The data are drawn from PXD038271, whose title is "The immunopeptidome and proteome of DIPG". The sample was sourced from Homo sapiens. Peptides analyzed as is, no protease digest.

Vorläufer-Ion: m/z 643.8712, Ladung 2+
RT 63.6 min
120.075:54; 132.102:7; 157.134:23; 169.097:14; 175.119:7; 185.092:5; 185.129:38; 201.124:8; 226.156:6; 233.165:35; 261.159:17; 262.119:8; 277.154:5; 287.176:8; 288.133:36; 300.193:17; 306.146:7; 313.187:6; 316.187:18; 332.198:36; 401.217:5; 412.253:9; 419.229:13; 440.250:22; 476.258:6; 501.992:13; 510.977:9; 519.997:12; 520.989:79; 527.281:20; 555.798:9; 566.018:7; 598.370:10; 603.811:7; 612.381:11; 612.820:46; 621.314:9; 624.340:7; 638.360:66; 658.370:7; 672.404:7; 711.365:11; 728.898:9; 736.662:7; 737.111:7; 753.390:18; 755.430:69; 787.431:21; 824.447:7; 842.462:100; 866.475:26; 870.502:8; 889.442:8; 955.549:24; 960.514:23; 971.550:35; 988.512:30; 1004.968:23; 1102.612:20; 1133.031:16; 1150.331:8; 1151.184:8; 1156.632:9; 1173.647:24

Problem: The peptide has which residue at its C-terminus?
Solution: The residue is leucine or isoleucine (L/I).

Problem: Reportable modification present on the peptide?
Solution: Modifications to report: none.

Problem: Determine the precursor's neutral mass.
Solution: In daltons, 1285.728, from (m/z − 1.00728) × 2.

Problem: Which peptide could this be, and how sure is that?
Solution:
1. IAFLSPKVDPSL: 99%

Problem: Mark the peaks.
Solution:
132.102	y(1)
157.134	a(2)
185.129	b(2)
201.124	y(2)-H2O
313.187	internal-SPK
316.187	y(3)
332.198	b(3)
412.253	internal-SPKV
419.229	internal-AFLS
440.250	internal-PKVD
658.370	y(6)
755.430	y(7)
824.447	y(8)-H2O
842.462	y(8)
955.549	y(9)
971.550	b(9)
1102.612	y(10)
1156.632	y(11)-NH3
1173.647	y(11)